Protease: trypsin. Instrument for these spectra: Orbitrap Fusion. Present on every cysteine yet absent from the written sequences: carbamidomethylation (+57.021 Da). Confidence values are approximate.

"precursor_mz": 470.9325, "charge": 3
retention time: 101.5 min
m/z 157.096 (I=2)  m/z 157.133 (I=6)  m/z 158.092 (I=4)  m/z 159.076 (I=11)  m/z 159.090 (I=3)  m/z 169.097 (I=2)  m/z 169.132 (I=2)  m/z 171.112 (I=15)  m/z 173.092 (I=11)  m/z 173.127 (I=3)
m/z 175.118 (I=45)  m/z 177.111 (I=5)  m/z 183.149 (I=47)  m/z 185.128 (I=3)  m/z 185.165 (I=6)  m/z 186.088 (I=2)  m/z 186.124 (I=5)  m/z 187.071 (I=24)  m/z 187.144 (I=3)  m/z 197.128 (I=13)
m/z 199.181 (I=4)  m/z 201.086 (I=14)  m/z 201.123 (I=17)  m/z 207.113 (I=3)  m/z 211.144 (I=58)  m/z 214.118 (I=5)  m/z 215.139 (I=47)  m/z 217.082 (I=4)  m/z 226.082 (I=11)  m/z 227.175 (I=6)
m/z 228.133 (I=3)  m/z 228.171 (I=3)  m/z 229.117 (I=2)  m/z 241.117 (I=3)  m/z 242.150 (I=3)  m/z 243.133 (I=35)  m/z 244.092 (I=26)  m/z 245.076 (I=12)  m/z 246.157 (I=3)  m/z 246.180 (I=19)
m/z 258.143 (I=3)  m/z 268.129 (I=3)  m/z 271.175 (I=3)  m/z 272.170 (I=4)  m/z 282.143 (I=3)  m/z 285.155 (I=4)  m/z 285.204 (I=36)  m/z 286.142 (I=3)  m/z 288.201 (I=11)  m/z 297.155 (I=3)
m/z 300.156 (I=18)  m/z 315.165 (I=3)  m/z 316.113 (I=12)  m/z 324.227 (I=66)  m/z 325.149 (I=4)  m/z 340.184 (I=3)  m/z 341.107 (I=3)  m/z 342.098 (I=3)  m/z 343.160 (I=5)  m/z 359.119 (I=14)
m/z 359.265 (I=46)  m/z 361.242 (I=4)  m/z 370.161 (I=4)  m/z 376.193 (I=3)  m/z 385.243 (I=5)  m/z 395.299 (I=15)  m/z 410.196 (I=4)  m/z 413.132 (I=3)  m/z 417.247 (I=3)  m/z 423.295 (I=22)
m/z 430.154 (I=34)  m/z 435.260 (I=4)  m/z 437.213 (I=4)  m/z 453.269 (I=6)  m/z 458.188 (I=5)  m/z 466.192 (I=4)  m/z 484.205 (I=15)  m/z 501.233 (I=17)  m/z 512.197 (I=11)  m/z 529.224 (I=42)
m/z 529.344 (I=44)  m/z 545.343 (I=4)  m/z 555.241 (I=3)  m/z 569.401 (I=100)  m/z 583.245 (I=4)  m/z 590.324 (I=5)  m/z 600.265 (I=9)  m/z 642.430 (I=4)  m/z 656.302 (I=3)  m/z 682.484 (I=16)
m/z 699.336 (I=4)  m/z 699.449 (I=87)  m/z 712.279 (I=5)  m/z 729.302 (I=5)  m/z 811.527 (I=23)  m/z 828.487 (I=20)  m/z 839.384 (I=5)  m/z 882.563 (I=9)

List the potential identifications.
ADENVAELPILVK, probability 0.99

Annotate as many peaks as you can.
569.40 y5, 324.23 int(LPI), 359.27 y3, 529.22 b5, 285.20 y5^2, 430.15 b4, 187.07 b2, 811.53 y7, 423.30 int(PILV), 246.18 y2, 300.16 int(VAE), 501.23 a5, 682.48 y6, 359.12 int(DEN), 316.11 b3, 512.20 b5-NH3, 159.08 a2, 600.27 b6, 882.56 y8, 453.27 int(ELPI), 458.19 int(DENV), 712.28 b7-NH3, 343.16 int(ENV), 729.30 b7, 325.15 int(ENV-H2O), 285.16 int(NVA), 228.17 y2-H2O, 413.13 b4-NH3, 340.18 int(ELP), 341.11 int(DEN-H2O), 282.14 int(VAE-H2O)

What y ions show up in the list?
y2, y3, y5, y6, y7 and y8.